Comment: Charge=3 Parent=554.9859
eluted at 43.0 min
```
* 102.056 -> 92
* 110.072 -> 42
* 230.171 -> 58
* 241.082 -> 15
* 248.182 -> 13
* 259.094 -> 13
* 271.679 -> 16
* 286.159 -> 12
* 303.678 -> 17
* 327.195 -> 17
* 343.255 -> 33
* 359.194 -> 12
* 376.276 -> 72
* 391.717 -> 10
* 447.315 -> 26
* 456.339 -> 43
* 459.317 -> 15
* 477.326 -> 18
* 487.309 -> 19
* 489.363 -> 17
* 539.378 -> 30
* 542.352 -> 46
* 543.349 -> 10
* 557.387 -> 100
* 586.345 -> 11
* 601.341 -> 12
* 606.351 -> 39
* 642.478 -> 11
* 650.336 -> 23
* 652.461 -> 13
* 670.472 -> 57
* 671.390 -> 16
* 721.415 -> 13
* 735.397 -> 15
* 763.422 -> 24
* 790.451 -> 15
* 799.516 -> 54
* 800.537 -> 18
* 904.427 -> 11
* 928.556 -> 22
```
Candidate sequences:
1. [TMT6plex]-LITLEEEM[Oxidation]T[Dehydrated]K[TMT6plex]	90%
PTMs: a TMT 6/10/11-plex tag on the N-terminus, oxidation on M8, dehydration on T9 and a TMT 6/10/11-plex tag on K10
Elemental formula: C68[13C]8H129N13[15N]2O23S
Mass error: +2.6 ppm
Explained intensity: 72%
Cleavages seen: 9 of 9
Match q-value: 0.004
Source protein: Protein disulfide-isomerase (P4hb, P04785)
Taxon: Rattus norvegicus
Neutral mass: 1661.936 Da
Order not fixed by the main ion series: none
Peak identities:
102.056	E immonium
230.171	intact tag
241.082	int EE-H2O
259.094	int EE
271.679	y3-CH4SO++
303.678	y3++
343.255	b1
359.194	y4-H2O++
376.276	y1
456.339	b2
459.317	y2
539.378	b3-H2O
542.352	y3-CH4SO
557.387	b3
606.351	y3
642.478	a4
652.461	b4-H2O
670.472	b4
671.390	y4-CH4SO
735.397	y4
799.516	b5
928.556	b6

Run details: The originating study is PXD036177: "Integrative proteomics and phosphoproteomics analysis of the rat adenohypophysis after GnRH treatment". Sampled organism(s): Rattus norvegicus. Sample conditions: material: adenohypophysis; multiplexed conditions: negative control and GnRH (gonadorelin) treated. Proteolysis: trypsin. Spectra from Q Exactive HF, fragmentation method HCD.